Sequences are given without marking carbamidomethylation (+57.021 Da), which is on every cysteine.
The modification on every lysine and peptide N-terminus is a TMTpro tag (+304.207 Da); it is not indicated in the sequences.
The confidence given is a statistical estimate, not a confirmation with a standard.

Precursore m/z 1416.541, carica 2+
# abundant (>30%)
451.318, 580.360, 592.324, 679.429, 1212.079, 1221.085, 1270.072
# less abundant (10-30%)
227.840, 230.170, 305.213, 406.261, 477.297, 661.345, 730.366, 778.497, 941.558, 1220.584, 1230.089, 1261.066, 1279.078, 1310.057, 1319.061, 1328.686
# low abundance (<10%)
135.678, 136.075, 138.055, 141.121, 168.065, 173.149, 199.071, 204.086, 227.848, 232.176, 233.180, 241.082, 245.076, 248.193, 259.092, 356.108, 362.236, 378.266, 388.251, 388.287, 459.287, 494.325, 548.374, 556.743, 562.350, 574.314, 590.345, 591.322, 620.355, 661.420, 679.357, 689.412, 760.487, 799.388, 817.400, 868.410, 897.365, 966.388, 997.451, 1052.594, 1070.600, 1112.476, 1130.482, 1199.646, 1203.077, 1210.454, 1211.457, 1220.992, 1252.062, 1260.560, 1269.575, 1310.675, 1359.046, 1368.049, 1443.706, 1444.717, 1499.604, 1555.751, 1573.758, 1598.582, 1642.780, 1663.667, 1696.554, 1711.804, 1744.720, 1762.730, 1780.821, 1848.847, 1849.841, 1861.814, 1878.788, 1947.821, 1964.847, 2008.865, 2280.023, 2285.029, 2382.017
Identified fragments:
y1	451.318
y2	580.360
y3	679.429
y4	778.497
y5	941.558
y6	1070.600
y7	1199.646
y8	1328.686
y9	1443.706
b1	406.261
b2	477.297
b3	592.324
y2-H2O	562.350
y3-H2O	661.420
y4-H2O	760.487
y6-H2O	1052.594
y8-H2O	1310.675
b2-H2O	459.287
b3-H2O	574.314
b4-H3PO4	661.345
a1	378.266
immonium Y	136.075
whole tag	305.213
y9+i	1444.717
Candidates:
* TADS[Phospho]S[Phospho]S[Phospho]S[Phospho]EDEEEYVVEK | more likely than not, 80%

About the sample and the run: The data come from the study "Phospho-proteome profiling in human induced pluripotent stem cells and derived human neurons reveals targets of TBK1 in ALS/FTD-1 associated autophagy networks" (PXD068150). The sample originates from Homo sapiens. Conditions of this sample: method: TMTpro 18-plex, Orbitrap HCD MS2. Protease used: trypsin. Fragmentation method: HCD.